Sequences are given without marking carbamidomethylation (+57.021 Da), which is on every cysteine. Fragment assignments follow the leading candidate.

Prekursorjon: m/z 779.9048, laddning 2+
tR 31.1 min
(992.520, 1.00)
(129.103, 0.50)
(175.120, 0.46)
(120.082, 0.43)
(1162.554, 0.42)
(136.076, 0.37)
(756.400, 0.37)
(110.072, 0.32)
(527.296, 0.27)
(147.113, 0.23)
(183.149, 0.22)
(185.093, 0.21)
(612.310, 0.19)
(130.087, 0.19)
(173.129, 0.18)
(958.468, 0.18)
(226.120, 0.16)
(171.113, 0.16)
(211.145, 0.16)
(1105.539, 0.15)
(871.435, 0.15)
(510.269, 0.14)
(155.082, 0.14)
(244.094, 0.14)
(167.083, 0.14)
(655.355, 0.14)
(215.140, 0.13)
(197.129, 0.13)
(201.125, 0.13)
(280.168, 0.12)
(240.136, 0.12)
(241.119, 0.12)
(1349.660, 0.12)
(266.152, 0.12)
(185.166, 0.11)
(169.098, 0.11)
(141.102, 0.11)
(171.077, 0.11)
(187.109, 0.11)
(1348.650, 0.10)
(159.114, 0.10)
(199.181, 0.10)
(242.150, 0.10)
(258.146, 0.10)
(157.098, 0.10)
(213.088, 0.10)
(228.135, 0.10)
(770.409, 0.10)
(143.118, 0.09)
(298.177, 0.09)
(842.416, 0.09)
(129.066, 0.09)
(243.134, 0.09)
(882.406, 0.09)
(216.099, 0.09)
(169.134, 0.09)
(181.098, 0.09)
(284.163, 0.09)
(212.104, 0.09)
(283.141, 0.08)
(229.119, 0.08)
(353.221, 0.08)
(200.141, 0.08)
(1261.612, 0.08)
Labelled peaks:
y1 +R 175.120
b2 +VG 157.098
b8 756.400
b9 +D 871.435
b10 +S 958.468
a2 129.103
a3 258.146
Peptide call: VGEGLGSRDSLSPER (70%); or anything else (30%)
Measured neutral mass: 1557.795 Da

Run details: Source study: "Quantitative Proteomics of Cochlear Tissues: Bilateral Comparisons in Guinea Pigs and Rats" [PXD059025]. The study covers Rattus norvegicus and Cavia porcellus. Experimental condition: run type: fraction series; material: cochlea (whole tissue); health: healthy; extract: SDS-PAGE in-gel trypsin digest; fraction: gel slice 3. The digest was prepared with trypsin. Precursors were fragmented using HCD; instrument: Q Exactive.